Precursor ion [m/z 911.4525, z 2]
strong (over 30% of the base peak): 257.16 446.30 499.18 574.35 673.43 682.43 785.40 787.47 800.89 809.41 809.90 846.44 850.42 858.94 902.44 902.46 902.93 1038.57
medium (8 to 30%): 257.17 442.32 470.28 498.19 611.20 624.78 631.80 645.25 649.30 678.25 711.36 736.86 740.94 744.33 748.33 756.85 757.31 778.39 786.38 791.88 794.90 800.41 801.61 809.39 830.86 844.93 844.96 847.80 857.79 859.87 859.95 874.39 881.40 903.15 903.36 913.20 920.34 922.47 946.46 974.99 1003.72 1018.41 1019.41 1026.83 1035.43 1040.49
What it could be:
  QNDGTEQYVNVQKIVS [0.90]
Modified residues: none; Monoisotopic mass: 1820.8905 Da; Share of listed intensity explained: 38%; Source protein: Chymotrypsin-like elastase family member 1 (Cela1, Q91X79); Species: Mus musculus
Labelled peaks: {"446.30": "y4", "574.35": "y5", "673.43": "y6", "787.47": "y7", "645.25": "b6", "1035.43": "b9", "809.39": "b14²⁺", "858.94": "b15²⁺", "498.19": "b5-H2O", "499.18": "b5-NH3", "1018.41": "b9-NH3", "744.33": "b13-NH3²⁺", "800.41": "b14-H2O²⁺", "800.89": "b14-NH3²⁺", "850.42": "b15-NH3²⁺", "902.44": "parent-H2O²⁺", "902.93": "parent-NH3²⁺", "470.28": "NVQK internal", "1019.41": "b9-NH3+i"}

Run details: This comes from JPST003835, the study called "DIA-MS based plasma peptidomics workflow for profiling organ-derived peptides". The sample comes from Mus musculus. No protease was added before measurement. Instrument: timsTOF HT.